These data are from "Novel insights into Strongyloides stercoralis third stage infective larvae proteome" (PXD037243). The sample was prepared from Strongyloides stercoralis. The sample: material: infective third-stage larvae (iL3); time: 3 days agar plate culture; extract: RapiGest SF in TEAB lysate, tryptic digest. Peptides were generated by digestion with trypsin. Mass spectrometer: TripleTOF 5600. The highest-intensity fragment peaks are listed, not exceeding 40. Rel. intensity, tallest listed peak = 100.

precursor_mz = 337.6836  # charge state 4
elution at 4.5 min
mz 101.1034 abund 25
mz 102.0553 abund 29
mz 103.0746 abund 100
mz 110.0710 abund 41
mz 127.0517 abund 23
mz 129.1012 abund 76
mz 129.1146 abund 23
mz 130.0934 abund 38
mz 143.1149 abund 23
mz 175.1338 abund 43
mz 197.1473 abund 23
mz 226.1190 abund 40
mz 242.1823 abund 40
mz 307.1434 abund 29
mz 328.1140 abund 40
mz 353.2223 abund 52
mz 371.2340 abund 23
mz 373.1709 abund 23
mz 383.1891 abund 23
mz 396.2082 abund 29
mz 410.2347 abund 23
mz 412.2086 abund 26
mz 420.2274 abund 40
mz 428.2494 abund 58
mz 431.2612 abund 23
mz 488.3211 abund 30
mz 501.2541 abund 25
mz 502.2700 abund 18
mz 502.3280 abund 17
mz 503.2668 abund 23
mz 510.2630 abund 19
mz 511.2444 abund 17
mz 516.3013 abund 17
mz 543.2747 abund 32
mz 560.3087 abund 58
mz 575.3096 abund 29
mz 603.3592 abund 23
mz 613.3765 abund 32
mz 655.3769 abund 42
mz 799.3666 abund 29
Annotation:
ion	m/z
y4	502.3280
y6++ +C(cam)E	396.2082
b2 +KI	242.1823
b3 +E	371.2340
b4 +G	428.2494
y1-H2O	129.1012
y5-H2O	613.3765
b3-H2O	353.2223
b4-H2O	410.2347
imm E	102.0553
Top candidate: KIEGEC(cam)ENLKK
ID confidence: probable
Lower-ranked matches: n/a
Explained intensity: 29%
Bonds covered: 5 of 10
Neutral mass: 1346.705 Da
Stretches of unproven order: K1-I2, C6-E7, N8-K11